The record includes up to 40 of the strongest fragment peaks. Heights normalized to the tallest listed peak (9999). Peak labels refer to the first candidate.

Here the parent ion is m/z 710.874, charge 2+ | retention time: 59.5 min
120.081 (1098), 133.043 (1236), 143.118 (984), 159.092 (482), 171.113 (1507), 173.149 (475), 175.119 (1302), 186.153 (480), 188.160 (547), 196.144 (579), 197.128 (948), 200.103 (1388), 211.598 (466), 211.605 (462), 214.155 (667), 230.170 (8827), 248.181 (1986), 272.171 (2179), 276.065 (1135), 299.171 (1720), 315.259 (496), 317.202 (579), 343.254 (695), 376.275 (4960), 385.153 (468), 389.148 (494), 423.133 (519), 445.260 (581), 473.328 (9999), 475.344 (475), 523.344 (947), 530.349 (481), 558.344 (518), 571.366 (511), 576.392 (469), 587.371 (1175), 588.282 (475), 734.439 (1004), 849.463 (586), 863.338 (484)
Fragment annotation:
imm F: 120.081
imm C(cam): 133.043
a2: 143.118
b2: 171.113
int. AQ: 200.103
tag ion: 230.170
int. C[+57.0215]D: 276.065
b3: 299.171
y1: 376.275
int. LC[+57.0215]D: 389.148
int. C[+57.0215]DF: 423.133
y2: 473.328
y3: 587.371
y4: 734.439
y5: 849.463
Ranked matches:
1. VAQLC[+57.0215]DFNPK[+229.1629] (firm)
Molecular formula: C60[13C]4H102N15[15N]O18S
Calculated monoisotopic mass: 1419.7383 Da
Matched intensity: 67%
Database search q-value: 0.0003
Taxon: Mus musculus
Observed mass: 1419.733 Da

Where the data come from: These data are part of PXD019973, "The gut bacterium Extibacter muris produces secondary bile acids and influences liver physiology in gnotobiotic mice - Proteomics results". Organism(s): Mus musculus. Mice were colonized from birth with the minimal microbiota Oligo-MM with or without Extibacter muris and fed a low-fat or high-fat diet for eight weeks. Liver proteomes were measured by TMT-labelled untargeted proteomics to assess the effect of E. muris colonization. Sample details: material: liver. Enzyme: trypsin. Instrument of acquisition: Q Exactive HF.